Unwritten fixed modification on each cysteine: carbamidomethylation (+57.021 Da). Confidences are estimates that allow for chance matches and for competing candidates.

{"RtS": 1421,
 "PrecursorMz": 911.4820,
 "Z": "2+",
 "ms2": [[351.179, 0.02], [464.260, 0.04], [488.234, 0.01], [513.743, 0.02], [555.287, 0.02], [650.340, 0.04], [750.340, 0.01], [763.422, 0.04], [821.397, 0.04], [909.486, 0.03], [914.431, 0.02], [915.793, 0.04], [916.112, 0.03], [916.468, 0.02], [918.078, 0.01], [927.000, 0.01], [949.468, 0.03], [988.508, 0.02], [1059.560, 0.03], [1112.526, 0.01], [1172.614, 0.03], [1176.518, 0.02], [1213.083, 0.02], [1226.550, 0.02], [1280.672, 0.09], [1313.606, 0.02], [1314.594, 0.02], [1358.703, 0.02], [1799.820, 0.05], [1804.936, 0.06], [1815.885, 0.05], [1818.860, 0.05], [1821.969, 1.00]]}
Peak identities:
ion	m/z
y9	988.508
y10	1059.560
y11	1172.614
y12	1358.703
b3	351.179
b4	464.260
b5	650.340
b6	763.422
precursor	1821.969
Top hit: HNVLWIADEVQTGLAR
Assignment confidence: good, 90%
Calculated monoisotopic mass: 1820.9533 Da | Matched intensity: 63% | Bonds covered: 5 of 15 | Source protein: Ornithine aminotransferase (P43SY_003138, A0AAD5LEA6) | Order taken from the database: H1-V3, D8-R16

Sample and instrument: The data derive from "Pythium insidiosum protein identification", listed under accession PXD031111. The sample originates from Pythium sp. PV So7. Sample conditions: strain: Pi-S; material: cell-free culture filtrate; medium: Sabouraud dextrose broth; time: 7 days; treatment: 37 °C (body temperature). Cleaved with trypsin. Measurements were performed with Bruker Daltonics micrOTOF series as the instrument.